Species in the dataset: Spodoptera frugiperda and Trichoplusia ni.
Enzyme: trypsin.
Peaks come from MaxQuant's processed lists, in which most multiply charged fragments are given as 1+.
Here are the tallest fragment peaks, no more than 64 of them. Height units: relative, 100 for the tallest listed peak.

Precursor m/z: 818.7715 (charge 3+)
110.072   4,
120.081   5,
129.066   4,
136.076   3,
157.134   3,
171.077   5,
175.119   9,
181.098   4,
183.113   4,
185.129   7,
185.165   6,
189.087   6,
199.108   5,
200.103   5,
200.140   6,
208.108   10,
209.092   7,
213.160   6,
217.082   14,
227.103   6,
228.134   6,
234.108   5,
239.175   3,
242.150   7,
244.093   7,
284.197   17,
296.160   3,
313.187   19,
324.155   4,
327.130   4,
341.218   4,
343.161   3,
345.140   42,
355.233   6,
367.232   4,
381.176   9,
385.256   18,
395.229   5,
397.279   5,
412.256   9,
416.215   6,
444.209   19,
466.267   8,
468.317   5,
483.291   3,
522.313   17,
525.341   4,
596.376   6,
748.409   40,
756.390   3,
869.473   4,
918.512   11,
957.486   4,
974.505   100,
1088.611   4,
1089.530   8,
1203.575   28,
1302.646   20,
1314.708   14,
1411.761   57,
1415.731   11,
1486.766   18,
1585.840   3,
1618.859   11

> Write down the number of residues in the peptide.
The peptide is 22 residues long.

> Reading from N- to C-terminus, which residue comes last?
Residue: arginine (R).

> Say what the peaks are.
mz,ion
175.119,y1
385.256,y3
522.313,y4
748.409,y6
974.505,y8
1089.530,y9
1203.575,y10
1302.646,y11
1415.731,y12
1486.766,y13
1585.840,y14
217.082,b2
345.140,b3
444.209,b4
756.390,b7
869.473,b8
957.486,y8-NH3
327.130,b3-H2O
189.087,a2
416.215,a4
157.134,int(AL-CO)
185.129,int(AL)
185.165,int(VI-CO)
199.108,int(PE-CO)
200.103,int(QA)
200.140,int(QV-CO)
209.092,int(PE-H2O)
213.160,int(VI)
227.103,int(PE)
228.134,int(QV)
242.150,int(IQ)
244.093,int(DQ)
284.197,int(ALV)
313.187,int(IQA)
324.155,int(PEP)
341.218,int(QVI)
343.161,int(DQV)
355.233,int(ALVA)
397.279,int(LVAL)
412.256,int(VIQA)
110.072,imm(H)

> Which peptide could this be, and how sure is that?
{"TDQVIQALVALVNDPEPEHPLR": "99%"}

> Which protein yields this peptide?
Ubiquitin-conjugating enzyme E2-18 kDa (LOC118274732, A0A2H1V4K3, Spodoptera frugiperda), residues 101 to 122.

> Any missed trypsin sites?
Zero.

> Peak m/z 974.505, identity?
You are looking at y8 at m/z 974.505, which corresponds to the last 8 residues (PEPEHPLR), charge 1+.

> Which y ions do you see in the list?
y1, y3, y4, y6, y8, y9, y10, y11, y12, y13 and y14.